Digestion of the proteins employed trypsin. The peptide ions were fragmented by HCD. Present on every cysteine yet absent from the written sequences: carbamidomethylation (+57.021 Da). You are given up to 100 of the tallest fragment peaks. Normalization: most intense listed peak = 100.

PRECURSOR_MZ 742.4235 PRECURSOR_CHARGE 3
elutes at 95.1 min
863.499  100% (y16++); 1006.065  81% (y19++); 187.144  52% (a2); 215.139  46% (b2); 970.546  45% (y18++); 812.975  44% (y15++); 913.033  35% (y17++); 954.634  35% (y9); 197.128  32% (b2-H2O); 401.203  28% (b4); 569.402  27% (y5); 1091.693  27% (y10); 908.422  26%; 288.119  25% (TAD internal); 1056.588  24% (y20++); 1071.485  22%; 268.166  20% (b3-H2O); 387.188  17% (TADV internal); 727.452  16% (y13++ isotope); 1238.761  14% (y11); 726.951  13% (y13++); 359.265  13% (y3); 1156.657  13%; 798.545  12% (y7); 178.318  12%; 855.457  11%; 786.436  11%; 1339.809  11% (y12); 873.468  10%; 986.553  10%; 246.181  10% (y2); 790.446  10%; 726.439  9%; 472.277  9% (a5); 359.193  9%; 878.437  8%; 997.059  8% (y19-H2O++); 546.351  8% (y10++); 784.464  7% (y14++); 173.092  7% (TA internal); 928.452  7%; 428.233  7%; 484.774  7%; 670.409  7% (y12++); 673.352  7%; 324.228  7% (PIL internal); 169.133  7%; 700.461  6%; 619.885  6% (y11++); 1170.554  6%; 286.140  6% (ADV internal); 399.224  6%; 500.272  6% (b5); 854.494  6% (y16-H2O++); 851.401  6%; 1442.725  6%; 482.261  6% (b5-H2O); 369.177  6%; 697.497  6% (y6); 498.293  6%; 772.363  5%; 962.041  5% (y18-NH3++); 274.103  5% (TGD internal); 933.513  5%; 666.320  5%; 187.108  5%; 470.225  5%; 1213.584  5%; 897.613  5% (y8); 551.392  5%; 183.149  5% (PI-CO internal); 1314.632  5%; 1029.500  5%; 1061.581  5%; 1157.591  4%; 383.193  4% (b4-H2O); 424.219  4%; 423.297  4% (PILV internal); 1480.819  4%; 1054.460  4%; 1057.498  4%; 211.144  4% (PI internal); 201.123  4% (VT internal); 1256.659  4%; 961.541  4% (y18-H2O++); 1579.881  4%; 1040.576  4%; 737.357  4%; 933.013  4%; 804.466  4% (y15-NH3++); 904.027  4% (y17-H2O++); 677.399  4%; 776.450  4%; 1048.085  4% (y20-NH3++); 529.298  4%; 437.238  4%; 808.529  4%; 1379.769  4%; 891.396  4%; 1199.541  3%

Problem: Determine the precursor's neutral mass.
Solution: Multiplying (m/z − 1.00728) by 3 gives a neutral mass of 2224.249 Da.

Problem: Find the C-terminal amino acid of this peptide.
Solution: Lysine (K)

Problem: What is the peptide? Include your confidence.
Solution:
1. LTADVTGDLTFHGVTKPILVK | 99%

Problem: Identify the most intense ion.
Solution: The ion observed at m/z 863.499 is y16++. It represents the last 16 residues (TGDLTFHGVTKPILVK), charge 2+.